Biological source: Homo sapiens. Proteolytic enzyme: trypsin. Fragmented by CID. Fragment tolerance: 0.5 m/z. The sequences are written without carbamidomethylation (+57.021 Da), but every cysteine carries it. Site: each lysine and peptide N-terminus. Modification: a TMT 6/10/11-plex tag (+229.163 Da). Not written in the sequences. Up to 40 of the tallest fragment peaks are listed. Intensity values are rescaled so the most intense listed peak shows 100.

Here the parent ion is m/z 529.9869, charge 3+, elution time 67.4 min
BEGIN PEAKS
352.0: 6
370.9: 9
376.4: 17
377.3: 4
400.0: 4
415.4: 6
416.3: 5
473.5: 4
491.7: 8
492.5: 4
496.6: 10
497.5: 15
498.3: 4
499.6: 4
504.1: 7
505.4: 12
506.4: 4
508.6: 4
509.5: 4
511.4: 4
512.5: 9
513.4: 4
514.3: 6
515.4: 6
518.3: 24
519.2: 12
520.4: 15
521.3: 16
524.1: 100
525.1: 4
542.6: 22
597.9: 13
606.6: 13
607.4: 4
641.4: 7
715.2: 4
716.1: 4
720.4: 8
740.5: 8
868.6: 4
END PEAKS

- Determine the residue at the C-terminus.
  Lysine, written K.

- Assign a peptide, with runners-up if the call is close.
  {"VAGALVQNTEK": "99%"}

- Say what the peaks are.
  m/z 524.1: p-H2O+++
m/z 542.6: b9++
m/z 376.4: y1
m/z 606.6: y3 or b10++
m/z 597.9: b10-H2O++
m/z 505.4: y2
m/z 370.9: b6++
m/z 740.5: b6
m/z 491.7: b8++
m/z 720.4: y4
m/z 641.4: b5
m/z 868.6: b7
m/z 506.4: y2 13C
m/z 377.3: y1 13C

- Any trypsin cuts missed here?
  No missed sites.

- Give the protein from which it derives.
  Serine/threonine-protein phosphatase 6 regulatory subunit 1 (PPP6R1, Q9UPN7), residues 470 to 480.